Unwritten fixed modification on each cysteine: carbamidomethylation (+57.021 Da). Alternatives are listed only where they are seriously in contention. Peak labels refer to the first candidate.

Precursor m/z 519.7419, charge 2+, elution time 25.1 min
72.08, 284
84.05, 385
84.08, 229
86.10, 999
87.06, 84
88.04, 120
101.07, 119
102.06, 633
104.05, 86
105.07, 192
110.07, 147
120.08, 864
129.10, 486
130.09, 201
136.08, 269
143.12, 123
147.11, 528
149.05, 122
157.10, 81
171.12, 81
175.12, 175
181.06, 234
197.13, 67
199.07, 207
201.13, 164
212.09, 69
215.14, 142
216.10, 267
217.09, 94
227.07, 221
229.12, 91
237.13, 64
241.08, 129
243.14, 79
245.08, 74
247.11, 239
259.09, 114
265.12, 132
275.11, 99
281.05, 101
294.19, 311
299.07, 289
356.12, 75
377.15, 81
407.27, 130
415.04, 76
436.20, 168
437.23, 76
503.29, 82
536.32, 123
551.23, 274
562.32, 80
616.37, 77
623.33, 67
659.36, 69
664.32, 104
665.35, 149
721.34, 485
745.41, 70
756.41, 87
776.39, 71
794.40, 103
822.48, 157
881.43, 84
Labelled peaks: 86.10 = imm. L/I | 120.08 = imm. F | 102.06 = a(1) | 147.11 = y(1) | 129.10 = y(1)-H2O | 84.05 = imm. E-H2O | 294.19 = y(2) | 84.08 = imm. K-NH3 | 227.07 = b(2)-H2O | 130.09 = y(1)-NH3 | 665.35 = y(5) | 407.27 = y(3) | 536.32 = y(4) | 88.04 = imm. D | 794.40 = y(6) | 217.09 = a(2) | 356.12 = b(3)-H2O | 245.08 = b(2) | 776.39 = y(6)-H2O
Interpretation: EDEEELFK
Confidence: confident, 99%
Mods: none
Formula: C45H67N9O19
Monoisotopic mass: 1037.4553 Da
Share of listed intensity explained: 48%
Cleavages seen: 6 of 7
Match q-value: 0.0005
Species: Homo sapiens
Observed mass: 1037.469 Da
Termini: one end was not made by the enzyme

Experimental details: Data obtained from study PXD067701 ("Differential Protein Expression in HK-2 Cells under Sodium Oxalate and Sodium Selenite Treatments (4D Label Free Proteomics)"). In terms of species, the sample is from Homo sapiens. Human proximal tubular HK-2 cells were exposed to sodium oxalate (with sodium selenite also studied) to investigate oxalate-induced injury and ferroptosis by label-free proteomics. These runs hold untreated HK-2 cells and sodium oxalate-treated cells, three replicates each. Recorded for this sample: strain: HK-2; material: cells. Digestion was done with trypsin. The spectra come from Q Exactive, and fragmentation was by HCD.